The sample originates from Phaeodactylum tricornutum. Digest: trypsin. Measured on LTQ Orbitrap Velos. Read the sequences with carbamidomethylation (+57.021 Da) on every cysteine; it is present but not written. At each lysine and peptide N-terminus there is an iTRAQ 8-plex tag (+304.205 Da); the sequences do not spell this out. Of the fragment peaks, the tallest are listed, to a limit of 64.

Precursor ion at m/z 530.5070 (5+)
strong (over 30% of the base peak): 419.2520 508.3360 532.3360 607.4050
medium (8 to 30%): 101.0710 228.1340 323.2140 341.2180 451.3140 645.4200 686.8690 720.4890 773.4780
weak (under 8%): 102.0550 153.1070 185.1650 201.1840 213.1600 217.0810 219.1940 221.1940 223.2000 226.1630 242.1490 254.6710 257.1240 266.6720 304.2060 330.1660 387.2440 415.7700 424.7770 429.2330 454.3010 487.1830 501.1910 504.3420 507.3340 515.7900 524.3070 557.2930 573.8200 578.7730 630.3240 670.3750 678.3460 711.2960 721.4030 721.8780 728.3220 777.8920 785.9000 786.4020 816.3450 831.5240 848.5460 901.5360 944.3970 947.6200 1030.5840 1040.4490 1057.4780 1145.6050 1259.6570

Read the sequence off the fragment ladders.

The precursor ion at m/z 530.5070 carries charge 5+, so its neutral mass is 2647.499 Da.

Reading the y ions from the C-terminus, with water plus a proton (19.018) as the start:
y1 451.3140: +432.2962 = K(+304.21)
y2 508.3360: +57.0220 = G
y3 607.4050: +99.0690 = V
y4 720.4890: +113.0840 = L/I
y5 848.5460: +128.0570 = Q
y6 947.6200: +99.0740 = V
Last y ion to whole peptide (MH+): 1700.89 = an open gap

b ions, from the N-terminus, starting at a proton (1.007):
b1 419.2520: +418.2447 = N with the terminal +304.21
b2 532.3360: +113.0840 = L/I
b3 645.4200: +113.0840 = L/I
b4 773.4780: +128.0580 = Q
b5 901.5360: +128.0580 = Q
b6 1030.5840: +129.0480 = E
b7 1145.6050: +115.0210 = D
b8 1259.6570: +114.0520 = N

From b 1259.6570, y 947.6200 and the neutral mass: 442.24 = an open gap

Combined: NLLQQEDN(442.24 Da)VQLVGK. These steps give only the mass of each gap. Any L could be I.

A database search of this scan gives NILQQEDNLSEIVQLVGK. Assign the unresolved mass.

442.24: LSEI, 442.243 by calculation
The whole peptide comes to 2647.501 Da, against 2647.499 measured.

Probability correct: 99%
Labelled peaks:
101.0710,immonium Q
102.0550,immonium E
185.1650,int IV-28
213.1600,int IV
217.0810,int SE
226.1630,y1(2+)
228.1340,int NL
242.1490,int LQ
254.6710,y2(2+)
257.1240,int QQ
304.2060,y3(2+)
330.1660,int LSE
341.2180,int IVQ
419.2520,b1
424.7770,y5(2+)
429.2330,int SEIV
451.3140,y1
454.3010,int IVQL
501.1910,int QQED
504.3420,a2
508.3360,y2
532.3360,b2
607.4050,y3
645.4200,b3
720.4890,y4
773.4780,b4
831.5240,y5-17
848.5460,y5
901.5360,b5
947.6200,y6
1030.5840,b6
1145.6050,b7
1259.6570,b8